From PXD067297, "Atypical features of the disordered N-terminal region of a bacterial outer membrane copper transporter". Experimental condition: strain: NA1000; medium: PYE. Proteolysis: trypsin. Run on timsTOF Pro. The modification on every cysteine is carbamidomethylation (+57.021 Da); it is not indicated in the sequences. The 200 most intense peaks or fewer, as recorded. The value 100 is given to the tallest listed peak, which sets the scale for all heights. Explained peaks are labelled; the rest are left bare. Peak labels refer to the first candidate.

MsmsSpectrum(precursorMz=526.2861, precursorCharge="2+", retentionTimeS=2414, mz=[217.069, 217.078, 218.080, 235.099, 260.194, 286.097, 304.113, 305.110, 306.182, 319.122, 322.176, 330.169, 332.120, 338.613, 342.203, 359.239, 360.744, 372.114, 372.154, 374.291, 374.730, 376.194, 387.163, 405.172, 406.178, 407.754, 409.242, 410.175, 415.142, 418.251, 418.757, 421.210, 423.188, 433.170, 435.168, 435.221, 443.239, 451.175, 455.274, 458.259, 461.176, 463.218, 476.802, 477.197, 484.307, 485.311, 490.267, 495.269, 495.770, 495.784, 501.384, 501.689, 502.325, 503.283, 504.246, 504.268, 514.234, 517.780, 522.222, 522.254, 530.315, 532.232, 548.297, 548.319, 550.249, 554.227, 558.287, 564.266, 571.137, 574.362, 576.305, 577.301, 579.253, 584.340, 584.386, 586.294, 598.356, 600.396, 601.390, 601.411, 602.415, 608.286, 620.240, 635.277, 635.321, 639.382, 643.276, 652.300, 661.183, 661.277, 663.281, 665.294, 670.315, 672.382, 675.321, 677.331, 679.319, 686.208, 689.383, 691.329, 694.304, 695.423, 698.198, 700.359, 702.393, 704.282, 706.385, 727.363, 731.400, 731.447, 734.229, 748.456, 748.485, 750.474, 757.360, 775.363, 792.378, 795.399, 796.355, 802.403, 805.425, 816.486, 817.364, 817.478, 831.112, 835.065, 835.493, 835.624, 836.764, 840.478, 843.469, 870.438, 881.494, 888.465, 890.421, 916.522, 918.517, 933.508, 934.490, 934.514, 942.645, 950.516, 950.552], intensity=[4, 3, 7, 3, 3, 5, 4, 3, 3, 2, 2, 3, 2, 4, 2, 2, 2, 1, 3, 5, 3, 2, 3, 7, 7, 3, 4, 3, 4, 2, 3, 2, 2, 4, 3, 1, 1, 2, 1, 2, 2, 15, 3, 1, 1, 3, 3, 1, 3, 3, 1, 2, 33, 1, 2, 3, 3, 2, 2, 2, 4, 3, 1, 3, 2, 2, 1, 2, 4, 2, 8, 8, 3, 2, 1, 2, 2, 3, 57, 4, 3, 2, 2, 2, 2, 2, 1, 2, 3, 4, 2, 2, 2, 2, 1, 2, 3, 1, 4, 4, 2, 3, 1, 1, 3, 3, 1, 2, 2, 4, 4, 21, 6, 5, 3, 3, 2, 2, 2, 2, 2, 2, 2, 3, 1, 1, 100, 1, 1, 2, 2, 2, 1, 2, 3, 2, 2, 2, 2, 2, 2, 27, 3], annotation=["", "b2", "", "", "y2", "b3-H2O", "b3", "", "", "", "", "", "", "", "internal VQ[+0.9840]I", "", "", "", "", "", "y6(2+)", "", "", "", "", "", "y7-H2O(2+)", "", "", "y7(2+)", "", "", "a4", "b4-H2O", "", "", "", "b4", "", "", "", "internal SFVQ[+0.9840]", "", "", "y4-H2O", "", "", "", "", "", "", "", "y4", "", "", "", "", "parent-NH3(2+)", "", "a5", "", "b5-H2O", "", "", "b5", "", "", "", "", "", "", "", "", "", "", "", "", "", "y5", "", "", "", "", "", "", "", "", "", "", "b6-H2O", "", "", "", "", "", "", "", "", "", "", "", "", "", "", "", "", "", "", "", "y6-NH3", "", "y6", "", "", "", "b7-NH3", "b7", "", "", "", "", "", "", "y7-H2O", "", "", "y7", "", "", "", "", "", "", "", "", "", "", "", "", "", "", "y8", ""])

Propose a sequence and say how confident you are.
TDSFVQ[+0.9840]ILK 98%